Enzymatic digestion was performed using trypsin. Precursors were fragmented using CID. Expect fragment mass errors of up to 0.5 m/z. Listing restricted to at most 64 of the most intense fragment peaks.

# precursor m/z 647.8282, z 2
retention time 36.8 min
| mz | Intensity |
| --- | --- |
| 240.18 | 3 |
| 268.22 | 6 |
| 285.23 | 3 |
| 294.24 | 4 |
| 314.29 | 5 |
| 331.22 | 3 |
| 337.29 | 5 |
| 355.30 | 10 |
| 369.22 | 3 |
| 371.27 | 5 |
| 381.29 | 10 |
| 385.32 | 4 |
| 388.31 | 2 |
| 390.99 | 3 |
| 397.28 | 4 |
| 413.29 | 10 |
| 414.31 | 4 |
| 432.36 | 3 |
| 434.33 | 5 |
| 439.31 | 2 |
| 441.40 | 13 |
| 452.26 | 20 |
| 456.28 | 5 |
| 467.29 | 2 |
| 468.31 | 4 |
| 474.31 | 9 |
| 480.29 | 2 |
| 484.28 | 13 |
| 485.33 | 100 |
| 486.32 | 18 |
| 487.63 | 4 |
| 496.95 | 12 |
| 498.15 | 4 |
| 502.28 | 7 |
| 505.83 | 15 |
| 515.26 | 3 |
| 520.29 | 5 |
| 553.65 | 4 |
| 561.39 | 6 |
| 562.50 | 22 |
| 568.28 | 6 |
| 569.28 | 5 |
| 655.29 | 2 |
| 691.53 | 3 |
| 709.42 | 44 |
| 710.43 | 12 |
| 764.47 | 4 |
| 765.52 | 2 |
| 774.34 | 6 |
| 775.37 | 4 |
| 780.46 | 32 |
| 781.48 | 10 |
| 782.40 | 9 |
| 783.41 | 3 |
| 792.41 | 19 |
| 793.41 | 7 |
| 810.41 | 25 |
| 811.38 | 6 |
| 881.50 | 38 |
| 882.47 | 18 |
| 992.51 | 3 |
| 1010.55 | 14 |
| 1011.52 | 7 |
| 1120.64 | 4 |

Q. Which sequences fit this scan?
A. GNLETASHPNVR, probability 99%

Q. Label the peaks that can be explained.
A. y4 485.33, y6 709.42, y8 881.50, y7 780.46, b8 810.41, y10 2+ 562.50, b8-H2O 792.41, y4 iso1 486.32, y8 iso1 882.47, y9 2+ 505.83, y9 1010.55, y8 2+ 441.40, y6 iso1 710.43, y9-H2O 2+ 496.95, y7 iso1 781.48, y6 2+ 355.30, y9 iso1 1011.52, b6-H2O 568.28, b8 iso1 811.38, b3-NH3 268.22, y3-NH3 371.27, b11 1120.64, y4-NH3 468.31, b4-NH3 397.28, b3 285.23, b5 515.26, y9-H2O 992.51, y4-H2O 467.29, y3 388.31, b7-H2O 655.29

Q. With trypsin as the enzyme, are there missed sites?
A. No, none.

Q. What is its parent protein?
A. MBL fold metallo-hydrolase (B9G79_04775, A0A1Z3N653, Bdellovibrio bacteriovorus), residues 159 to 170.